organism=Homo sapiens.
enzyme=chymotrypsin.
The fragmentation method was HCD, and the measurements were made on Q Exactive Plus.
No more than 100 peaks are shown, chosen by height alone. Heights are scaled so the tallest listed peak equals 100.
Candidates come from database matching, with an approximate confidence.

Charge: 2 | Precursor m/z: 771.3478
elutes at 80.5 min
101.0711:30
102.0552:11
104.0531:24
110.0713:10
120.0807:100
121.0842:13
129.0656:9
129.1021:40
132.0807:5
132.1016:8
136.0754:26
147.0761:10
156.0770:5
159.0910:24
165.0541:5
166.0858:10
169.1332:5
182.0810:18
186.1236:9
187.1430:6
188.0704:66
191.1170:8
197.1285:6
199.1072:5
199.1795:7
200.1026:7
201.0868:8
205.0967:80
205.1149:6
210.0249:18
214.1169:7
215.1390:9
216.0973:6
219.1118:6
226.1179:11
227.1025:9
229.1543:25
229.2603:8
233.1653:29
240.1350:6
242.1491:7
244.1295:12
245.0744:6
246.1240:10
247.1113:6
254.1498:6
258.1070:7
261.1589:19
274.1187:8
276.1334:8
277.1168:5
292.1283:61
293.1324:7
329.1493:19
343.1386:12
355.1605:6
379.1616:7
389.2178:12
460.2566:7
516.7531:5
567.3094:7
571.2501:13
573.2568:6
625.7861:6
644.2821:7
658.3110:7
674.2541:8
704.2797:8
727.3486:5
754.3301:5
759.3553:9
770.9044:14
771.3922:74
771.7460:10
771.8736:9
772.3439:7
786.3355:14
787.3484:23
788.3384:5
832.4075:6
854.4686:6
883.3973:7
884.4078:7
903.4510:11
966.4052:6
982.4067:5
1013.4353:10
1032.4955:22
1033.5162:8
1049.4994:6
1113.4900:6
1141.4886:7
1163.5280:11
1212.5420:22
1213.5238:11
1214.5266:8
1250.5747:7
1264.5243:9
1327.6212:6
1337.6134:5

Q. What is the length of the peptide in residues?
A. Peptide length = 13 residues.

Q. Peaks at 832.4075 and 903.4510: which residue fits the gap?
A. Gap: 71.0435 | Match: alanine (A) | Residue mass: 71.0371

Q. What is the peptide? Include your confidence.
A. LFQAKDEAEMSSW [near certain, 99%]

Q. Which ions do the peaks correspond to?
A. 205.0967 = y1, 292.1283 = y2, 379.1616 = y3, 261.1589 = b2, 389.2178 = b3, 460.2566 = b4, 832.4075 = b7, 903.4510 = b8, 1032.4955 = b9, 516.7531 = b9 2+, 1163.5280 = b10, 1250.5747 = b11, 625.7861 = b11 2+, 1337.6134 = b12, 274.1187 = y2-H2O, 1264.5243 = y11-NH3, 573.2568 = b10-H2O 2+, 233.1653 = a2, 101.0711 = imm Q, 102.0552 = imm E, 104.0531 = imm M, 120.0807 = imm F, 159.0910 = imm W, 121.0842 = imm F isotope, 293.1324 = y2 isotope

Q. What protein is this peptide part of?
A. Spectrin beta chain, non-erythrocytic 2 (SPTBN2, O15020), residues 2307 to 2319.

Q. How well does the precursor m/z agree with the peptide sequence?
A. The m/z calculates to 771.3507, so the error is -3.7 ppm.

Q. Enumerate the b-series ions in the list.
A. b2, b3, b4, b7, b8, b9, b10, b11 and b12.

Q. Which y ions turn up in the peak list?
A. y1, y2 and y3.